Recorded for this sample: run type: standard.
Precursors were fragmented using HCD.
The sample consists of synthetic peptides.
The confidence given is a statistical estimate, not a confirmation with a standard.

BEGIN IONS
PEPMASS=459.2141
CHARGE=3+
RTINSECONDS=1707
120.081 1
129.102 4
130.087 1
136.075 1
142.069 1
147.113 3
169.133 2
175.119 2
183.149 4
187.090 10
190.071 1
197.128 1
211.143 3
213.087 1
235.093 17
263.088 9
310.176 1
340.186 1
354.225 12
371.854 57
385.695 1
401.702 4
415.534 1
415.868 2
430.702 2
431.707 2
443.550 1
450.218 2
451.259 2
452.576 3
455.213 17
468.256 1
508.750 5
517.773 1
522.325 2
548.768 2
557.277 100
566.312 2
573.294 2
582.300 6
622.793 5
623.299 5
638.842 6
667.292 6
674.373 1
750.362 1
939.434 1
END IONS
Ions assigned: 169.133 is int PV-CO, 175.119 is y1, 197.128 is int PV, 235.093 is a2, 263.088 is b2, 371.854 is y9^3, 401.702 is y6^2, 415.534 is y10^3, 415.868 is y10^3+i, 508.750 is y8^2, 548.768 is y9-NH3^2, 557.277 is y9^2, 622.793 is y10^2, 623.299 is y10^2+i
Suggested sequence: MMPVDVC(cam)PRDR
Estimated probability: 99%
Modifications: carbamidomethylation on C7
Molecular formula: C55H94N18O17S3
Mass error: -0.1 ppm
Matched intensity: 67%
Cleavages seen: 5 of 10
Order taken from the database: V4-D5, V6-D10